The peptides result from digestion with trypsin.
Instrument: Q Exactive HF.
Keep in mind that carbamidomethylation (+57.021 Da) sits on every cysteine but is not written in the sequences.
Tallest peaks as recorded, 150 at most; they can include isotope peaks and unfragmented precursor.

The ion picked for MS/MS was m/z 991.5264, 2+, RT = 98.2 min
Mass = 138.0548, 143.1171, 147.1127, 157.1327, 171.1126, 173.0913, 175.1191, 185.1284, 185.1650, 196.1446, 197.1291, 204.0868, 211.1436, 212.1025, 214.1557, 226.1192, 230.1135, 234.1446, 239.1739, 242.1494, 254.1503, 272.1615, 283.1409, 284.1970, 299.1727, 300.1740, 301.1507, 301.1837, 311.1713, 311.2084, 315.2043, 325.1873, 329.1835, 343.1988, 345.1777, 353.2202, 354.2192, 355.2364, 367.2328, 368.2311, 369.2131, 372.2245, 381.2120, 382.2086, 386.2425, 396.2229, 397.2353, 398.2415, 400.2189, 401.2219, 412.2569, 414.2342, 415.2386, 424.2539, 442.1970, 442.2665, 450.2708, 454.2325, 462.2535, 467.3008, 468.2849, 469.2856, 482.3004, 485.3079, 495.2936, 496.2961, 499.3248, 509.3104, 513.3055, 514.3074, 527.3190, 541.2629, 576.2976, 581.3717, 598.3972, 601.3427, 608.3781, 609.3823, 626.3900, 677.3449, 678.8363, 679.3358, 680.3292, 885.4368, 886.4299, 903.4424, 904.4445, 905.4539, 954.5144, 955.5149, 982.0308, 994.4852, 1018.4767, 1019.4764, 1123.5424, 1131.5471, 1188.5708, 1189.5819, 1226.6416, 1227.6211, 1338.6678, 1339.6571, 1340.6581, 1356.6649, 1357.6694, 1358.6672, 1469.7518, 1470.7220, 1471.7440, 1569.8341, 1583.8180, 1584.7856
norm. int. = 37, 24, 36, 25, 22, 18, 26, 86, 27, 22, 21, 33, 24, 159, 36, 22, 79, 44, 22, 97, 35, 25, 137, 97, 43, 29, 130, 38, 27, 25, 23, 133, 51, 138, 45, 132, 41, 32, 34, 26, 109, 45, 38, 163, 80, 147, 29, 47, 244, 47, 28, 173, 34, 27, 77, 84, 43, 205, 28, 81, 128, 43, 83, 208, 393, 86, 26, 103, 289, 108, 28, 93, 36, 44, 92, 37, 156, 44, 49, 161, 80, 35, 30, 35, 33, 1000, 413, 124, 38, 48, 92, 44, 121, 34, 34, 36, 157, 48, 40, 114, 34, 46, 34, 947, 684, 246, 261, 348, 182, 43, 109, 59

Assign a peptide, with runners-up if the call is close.
1) LAGTAVLPAGLDPETNVESK | near certain

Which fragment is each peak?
[(143.1171, "AV-CO internal"), (147.1127, "y1"), (157.1327, "a2"), (171.1126, "AV internal"), (173.0913, "TA internal"), (185.1284, "b2"), (211.1436, "LP internal"), (212.1025, "AGT-H2O internal"), (214.1557, "a3"), (226.1192, "PAG internal"), (230.1135, "AGT internal"), (234.1446, "y2"), (242.1494, "b3"), (254.1503, "TAV-H2O internal"), (272.1615, "TAV internal"), (284.1970, "AVL internal"), (301.1507, "AGTA internal"), (315.2043, "a4"), (325.1873, "b4-H2O"), (329.1835, "GTAV internal"), (343.1988, "b4"), (345.1777, "y3-H2O"), (386.2425, "a5"), (396.2229, "b5-H2O"), (414.2342, "b5"), (415.2386, "b5 iso1"), (454.2325, "PAGLD internal"), (462.2535, "y4"), (485.3079, "a6"), (495.2936, "b6-H2O"), (496.2961, "b6-H2O iso1"), (513.3055, "b6"), (514.3074, "b6 iso1"), (541.2629, "PETNV internal"), (576.2976, "y5"), (608.3781, "b7-H2O"), (609.3823, "b7-H2O iso1"), (626.3900, "b7"), (677.3449, "y6"), (678.8363, "y13++"), (679.3358, "y13++ iso1"), (885.4368, "y8-H2O"), (903.4424, "y8"), (904.4445, "y8 iso1"), (905.4539, "y8 iso2"), (1018.4767, "y9"), (1019.4764, "y9 iso1"), (1131.5471, "y10"), (1188.5708, "y11"), (1189.5819, "y11 iso1"), (1356.6649, "y13"), (1357.6694, "y13 iso1"), (1358.6672, "y13 iso2"), (1469.7518, "y14")]
Probable second peptide in the scan: QIGVIGWGSQGPAQAQNLR, 2+, precursor 990.52. Ions: y1 175.1191, b3 299.1727, b4 398.2415, y5 601.3427, y9 954.5144